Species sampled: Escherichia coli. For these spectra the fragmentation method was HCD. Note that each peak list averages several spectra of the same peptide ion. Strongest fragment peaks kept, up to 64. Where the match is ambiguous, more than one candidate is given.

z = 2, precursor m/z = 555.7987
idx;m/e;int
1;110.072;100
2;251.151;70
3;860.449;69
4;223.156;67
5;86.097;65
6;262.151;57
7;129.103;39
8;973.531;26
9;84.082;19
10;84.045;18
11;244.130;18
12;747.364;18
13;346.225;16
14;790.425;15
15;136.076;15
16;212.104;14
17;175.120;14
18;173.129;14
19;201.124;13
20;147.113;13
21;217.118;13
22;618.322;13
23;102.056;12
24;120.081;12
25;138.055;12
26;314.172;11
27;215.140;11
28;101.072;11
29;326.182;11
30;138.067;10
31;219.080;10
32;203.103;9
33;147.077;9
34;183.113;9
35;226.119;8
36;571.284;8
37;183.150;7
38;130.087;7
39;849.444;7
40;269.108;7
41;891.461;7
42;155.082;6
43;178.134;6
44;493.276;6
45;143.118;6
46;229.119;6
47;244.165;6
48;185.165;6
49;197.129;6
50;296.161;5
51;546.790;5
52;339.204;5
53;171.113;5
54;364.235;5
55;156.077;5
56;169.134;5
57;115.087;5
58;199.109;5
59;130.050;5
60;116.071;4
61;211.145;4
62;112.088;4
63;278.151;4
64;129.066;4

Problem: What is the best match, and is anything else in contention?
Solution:
#1 HLLELQDSR 99%

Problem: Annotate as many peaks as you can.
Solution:
Imm-E-H2O: 84.045
Imm-L/I: 86.097
Imm-Q: 101.072
Imm-E: 102.056
Imm-H: 110.072
Imm-R-NH3: 112.088
y1: 175.120
a2: 223.156
b2: 251.151
y2: 262.151
b3-H2O: 346.225
b3: 364.235
b4: 493.276
precursor-H2O++: 546.790
y5: 618.322
y6: 747.364
b7: 849.444
y7: 860.449
y8: 973.531